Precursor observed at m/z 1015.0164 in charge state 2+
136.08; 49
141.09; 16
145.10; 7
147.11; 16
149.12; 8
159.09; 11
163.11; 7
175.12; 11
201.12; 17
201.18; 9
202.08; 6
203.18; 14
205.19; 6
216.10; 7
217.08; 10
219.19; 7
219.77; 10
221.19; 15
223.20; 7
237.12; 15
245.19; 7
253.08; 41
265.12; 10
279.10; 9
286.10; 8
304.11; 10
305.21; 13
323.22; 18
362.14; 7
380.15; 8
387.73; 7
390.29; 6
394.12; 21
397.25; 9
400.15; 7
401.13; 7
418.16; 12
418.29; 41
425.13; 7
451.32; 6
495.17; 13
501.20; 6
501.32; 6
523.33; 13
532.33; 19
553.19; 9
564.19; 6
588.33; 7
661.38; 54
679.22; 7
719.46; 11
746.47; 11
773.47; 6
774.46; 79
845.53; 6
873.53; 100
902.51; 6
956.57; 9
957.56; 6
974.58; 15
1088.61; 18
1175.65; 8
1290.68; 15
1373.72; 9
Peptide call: (+304.21)-LNELVTNSDTYDDIL
Probability correct: 99%
Modifications: an iTRAQ 8-plex tag on the N-terminus | Formula: C81[13C]7H141N20[15N]O33 | Monoisotopic mass: 2028.0206 Da | Cleavages seen: 10 of 14 | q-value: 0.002 | Cleavage: one end was not made by the enzyme | Stretches of unproven order: T10-D13
Peak annotations: y2 +IL 245.19, b1 +(+304.21)-L 418.29, b2 +N 532.33, b3 +E 661.38, b4 +L 774.46, b5 +V 873.53, b6 +T 974.58, b7 +N 1088.61, b8 +S 1175.65, b9 +D 1290.68, b6-18 956.57, b6-17 957.56, b10-18 1373.72, a1 390.29, a4 746.47, a5 845.53, internal VT 201.12, internal NS 202.08, internal TN 216.10, internal DT 217.08, internal TY-28 237.12, internal TY 265.12, internal YDD 394.12, imm(Y) 136.08

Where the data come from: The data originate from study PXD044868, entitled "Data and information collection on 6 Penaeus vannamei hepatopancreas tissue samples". organism=Penaeus vannamei. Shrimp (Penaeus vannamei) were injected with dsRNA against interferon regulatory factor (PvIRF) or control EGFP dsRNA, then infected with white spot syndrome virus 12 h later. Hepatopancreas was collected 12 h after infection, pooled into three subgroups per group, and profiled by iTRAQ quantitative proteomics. Conditions of this sample: material: hepatopancreas; treatment: white spot syndrome virus infection; time: 12 h post infection. Proteins were subjected to digestion with trypsin. Acquired on Q Exactive HF.